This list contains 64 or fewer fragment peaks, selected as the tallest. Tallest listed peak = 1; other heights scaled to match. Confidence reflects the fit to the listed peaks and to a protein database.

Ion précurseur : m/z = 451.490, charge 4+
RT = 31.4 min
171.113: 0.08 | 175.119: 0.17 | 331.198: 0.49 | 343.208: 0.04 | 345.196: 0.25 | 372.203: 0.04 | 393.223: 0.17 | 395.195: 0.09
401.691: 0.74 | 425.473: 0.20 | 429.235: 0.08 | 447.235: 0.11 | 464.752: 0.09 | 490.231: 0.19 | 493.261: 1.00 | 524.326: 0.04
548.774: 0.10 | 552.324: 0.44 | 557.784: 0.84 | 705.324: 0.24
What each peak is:
- 175.119: y1+ +R
- 343.208: y3+ +PA
- 429.235: y8++
- 464.752: y9++ +A
- 493.261: y10++ +G
- 557.784: y11++ +E
- 552.324: b5+
- 345.196: b6++ +H
- 548.774: y11-H2O++
- 447.235: precursor-NH3++++
Possible sequences:
* NLRPAHEGAATGERPAR (confidence 90%)
Mods: none | Formula: C74H123N29O24 | Cleavages seen: 7 of 16 | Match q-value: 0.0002 | Protein match: Pseudouridine synthase (rluB, A0A140FWP7) | Residues: 294-310 | Taxon: Pseudomonas putida

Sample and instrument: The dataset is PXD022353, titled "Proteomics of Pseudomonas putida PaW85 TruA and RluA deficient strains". Sample origin: Pseudomonas putida KT2440. Recorded for this sample: strain: PaW85 (KT2440 isogenic); material: whole cells; genotype: wild type; medium: M9 glucose + casamino acids; time: mid-log phase. For digestion, trypsin was used. The experiment used LTQ Orbitrap XL as its mass spectrometer.